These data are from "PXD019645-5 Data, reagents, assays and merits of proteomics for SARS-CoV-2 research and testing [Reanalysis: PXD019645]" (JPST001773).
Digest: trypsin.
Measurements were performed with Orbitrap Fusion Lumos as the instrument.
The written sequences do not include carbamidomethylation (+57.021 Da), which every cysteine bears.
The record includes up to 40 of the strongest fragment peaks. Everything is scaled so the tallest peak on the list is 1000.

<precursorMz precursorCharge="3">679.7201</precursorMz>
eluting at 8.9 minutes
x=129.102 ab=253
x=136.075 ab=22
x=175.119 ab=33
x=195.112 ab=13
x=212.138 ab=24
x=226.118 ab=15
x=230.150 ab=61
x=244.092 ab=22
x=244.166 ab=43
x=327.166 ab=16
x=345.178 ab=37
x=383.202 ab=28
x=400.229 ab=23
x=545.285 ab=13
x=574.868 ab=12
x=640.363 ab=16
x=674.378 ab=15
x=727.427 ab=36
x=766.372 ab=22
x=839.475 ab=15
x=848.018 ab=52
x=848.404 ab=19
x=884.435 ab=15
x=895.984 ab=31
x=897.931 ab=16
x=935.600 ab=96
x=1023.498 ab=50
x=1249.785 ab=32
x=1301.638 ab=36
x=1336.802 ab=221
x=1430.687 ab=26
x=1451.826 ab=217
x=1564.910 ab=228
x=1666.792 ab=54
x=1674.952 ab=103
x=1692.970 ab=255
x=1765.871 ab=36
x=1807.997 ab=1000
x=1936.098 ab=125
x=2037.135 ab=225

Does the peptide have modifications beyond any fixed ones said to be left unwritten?
No modifications to list.

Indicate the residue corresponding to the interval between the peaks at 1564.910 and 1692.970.
Between the peaks lies a gap of 128.060, matching glutamine (Q), for which the residue mass is 128.059.

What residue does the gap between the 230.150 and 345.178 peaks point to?
The gap comes to 115.028. The residue that fits is aspartate (D), residue mass 115.027.

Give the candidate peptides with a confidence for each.
TKDQLDSTGRPLVILPQR
Confidence: almost certain

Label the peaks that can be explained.
1807.997 is y16 | 1692.970 is y15 | 1564.910 is y14 | 2037.135 is precursor | 1336.802 is y12 | 1451.826 is y13 | 1936.098 is y17 | 1674.952 is y15-H2O | 935.600 is y8 | 230.150 is b2 | 345.178 is b3 | 175.119 is y1 | 1249.785 is y11 | 895.984 is y16-NH3++ | 383.202 is y3-NH3 | 212.138 is b2-H2O | 400.229 is y3 | 244.092 is int(DQ) | 327.166 is b3-H2O | 226.118 is int(PQ) | 574.868 is y10++